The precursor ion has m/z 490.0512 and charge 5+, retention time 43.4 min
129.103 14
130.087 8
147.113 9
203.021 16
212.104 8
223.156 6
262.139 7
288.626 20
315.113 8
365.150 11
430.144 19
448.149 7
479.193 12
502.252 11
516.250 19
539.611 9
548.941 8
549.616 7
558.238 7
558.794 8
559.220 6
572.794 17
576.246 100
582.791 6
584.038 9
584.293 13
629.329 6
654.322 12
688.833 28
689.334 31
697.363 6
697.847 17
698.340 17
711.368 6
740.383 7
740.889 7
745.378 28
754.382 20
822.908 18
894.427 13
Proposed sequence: LPDERGPLEHLYSLHIPNCDK (confidence 90%)
Modified residues: none
Elemental formula: C108H168N30O33S
Share of listed intensity explained: 54%
Protein match: Insulin-like growth factor-binding protein 2 (IGFBP2, P18065)
Position in protein: 243-263
Organism: Homo sapiens
Measured neutral mass: 2445.220 Da
Order not shown by the fragments: L1-H10, Y12-S13, L14-H15
Ions assigned: 147.113 y1, 262.139 y2, 365.150 y3, 479.193 y4, 576.246 y5, 288.626 y5^2+, 689.334 y6, 572.794 b10^2+, 629.329 b11^2+, 754.382 b13^2+, 129.103 y1-H2O, 130.087 y1-NH3, 558.238 y5-H2O, 559.220 y5-NH3, 745.378 b13-H2O^2+, 212.104 internal PN, 315.113 internal PNC

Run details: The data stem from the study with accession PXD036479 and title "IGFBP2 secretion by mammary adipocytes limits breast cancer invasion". Sample organism: Homo sapiens. Experimental condition: material: conditioned medium; extract: GFP-trap immunoprecipitation after DTBP cross-linking. Digest: trypsin. Data were collected with HCD fragmentation on Q Exactive HF.